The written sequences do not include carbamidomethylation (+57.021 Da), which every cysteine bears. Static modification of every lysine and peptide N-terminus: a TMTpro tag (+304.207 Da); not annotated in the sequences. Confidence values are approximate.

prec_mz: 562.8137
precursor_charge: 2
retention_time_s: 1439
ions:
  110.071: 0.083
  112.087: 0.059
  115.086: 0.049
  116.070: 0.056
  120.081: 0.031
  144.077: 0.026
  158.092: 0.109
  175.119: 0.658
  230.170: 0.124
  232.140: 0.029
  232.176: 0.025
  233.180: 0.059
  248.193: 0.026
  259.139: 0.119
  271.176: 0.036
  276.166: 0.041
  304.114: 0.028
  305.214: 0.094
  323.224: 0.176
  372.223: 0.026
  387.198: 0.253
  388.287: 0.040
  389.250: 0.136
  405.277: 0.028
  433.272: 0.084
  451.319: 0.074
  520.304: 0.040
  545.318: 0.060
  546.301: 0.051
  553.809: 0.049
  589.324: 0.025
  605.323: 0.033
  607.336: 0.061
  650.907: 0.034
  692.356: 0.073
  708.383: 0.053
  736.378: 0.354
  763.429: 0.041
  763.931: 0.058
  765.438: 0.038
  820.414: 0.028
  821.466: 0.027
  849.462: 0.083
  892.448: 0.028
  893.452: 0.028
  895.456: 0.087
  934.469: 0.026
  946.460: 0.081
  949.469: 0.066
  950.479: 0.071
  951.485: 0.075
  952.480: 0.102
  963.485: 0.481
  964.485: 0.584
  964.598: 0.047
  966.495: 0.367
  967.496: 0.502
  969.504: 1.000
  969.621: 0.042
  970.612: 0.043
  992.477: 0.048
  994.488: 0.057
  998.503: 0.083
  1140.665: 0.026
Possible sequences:
1. QSSEITR (confidence 0.99)
Error: -2.6 ppm
Matched intensity: 29%
Backbone bonds with an ion: 6 of 6
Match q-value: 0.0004
Residues whose order the peaks leave open: none
Peak assignments: 112.09 -> imm(R-NH3); 158.09 -> y1-NH3; 175.12 -> y1; 259.14 -> y2-NH3; 276.17 -> y2; 304.11 -> int. SSE; 305.21 -> tag ion; 372.22 -> y3-NH3; 389.25 -> y3; 405.28 -> a1; 433.27 -> b1; 520.30 -> b2; 553.81 -> precursor-H2O++; 589.32 -> b3-H2O; 605.32 -> y5; 607.34 -> b3; 692.36 -> y6; 708.38 -> a4; 736.38 -> b4; 821.47 -> a5; 849.46 -> b5

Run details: This one is from Homo sapiens. The proteins had been digested by trypsin. The mass spectrometer used was Orbitrap Exploris 480, with HCD as the fragmentation method.